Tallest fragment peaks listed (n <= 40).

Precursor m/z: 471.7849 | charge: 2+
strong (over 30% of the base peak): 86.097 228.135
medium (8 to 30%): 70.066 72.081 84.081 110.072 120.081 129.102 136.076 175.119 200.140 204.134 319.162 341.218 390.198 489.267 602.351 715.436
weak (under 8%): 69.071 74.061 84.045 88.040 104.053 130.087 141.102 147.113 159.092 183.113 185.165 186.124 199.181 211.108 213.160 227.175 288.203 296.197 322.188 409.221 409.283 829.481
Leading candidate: INLLVADGK (99%)
Modified residues: none
Elemental formula: C42H75N11O13
Monoisotopic mass: 941.5546 Da
From protein: Enoyl reductase (ER) domain-containing protein (M513_08999, A0A085LYW4)
Protein positions: 208-216
Protein's organism: Trichuris suis
Assignments: y1 at 147.113 | y2 at 204.134 | y3 at 319.162 | y4 at 390.198 | y5 at 489.267 | y6 at 602.351 | y7 at 715.436 | y8 at 829.481 | b2 at 228.135 | b3 at 341.218 | y1-H2O at 129.102 | y1-NH3 at 130.087 | y2-H2O at 186.124 | b2-NH3 at 211.108 | a2 at 200.140 | internal-LV-CO at 185.165 | internal-LL-CO at 199.181 | internal-LV at 213.160 | internal-LL at 227.175 | imm. V at 72.081 | imm. K-NH3 at 84.081 | imm. L/I at 86.097 | imm. D at 88.040

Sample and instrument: Source organism: Trichuris suis. Protease: trypsin. Run on Q Exactive.